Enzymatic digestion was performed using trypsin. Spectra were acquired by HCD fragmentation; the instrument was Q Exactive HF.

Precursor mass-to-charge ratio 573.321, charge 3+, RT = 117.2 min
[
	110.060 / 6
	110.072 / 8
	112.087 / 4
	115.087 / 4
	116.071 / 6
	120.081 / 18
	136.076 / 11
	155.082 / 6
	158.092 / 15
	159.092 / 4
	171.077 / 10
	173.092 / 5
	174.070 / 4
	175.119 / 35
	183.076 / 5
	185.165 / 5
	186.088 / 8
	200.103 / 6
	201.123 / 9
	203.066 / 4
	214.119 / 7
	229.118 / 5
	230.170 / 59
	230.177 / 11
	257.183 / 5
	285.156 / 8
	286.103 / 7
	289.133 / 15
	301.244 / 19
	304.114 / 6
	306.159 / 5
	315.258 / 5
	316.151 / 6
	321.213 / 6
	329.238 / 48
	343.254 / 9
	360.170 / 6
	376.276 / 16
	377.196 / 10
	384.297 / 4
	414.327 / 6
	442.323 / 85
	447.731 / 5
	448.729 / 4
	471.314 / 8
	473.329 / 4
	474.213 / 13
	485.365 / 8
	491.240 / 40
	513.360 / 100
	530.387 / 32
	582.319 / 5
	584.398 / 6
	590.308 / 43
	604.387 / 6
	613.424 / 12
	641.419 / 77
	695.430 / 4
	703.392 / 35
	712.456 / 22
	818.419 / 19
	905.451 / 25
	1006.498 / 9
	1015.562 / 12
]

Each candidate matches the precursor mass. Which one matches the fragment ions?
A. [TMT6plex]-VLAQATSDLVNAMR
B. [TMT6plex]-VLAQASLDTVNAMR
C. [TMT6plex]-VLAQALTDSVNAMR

The answer is A. Matching b and y ions: 15 for A, 11 for B and 11 for C.

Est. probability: 0.99
Annotation: [(112.087, "imm R-NH3"), (155.082, "internal-AT-H2O"), (158.092, "y1-NH3"), (173.092, "internal-AT"), (175.119, "y1"), (186.088, "internal-NA"), (200.103, "internal-AQ"), (201.123, "internal-DL-CO"), (203.066, "internal-SD"), (214.119, "internal-VN"), (229.118, "internal-DL"), (230.170, "tag ion"), (285.156, "internal-VNA"), (286.103, "internal-TSD-H2O"), (289.133, "y2-NH3"), (301.244, "a1"), (304.114, "internal-TSD"), (306.159, "y2"), (316.151, "internal-SDL"), (329.238, "b1"), (360.170, "y3-NH3"), (377.196, "y3"), (414.327, "a2"), (442.323, "b2"), (474.213, "y4-NH3"), (485.365, "a3"), (491.240, "y4"), (513.360, "b3"), (590.308, "y5"), (613.424, "a4"), (641.419, "b4"), (695.430, "b5-NH3"), (703.392, "y6"), (712.456, "b5"), (818.419, "y7"), (905.451, "y8"), (1006.498, "y9"), (1015.562, "b8")]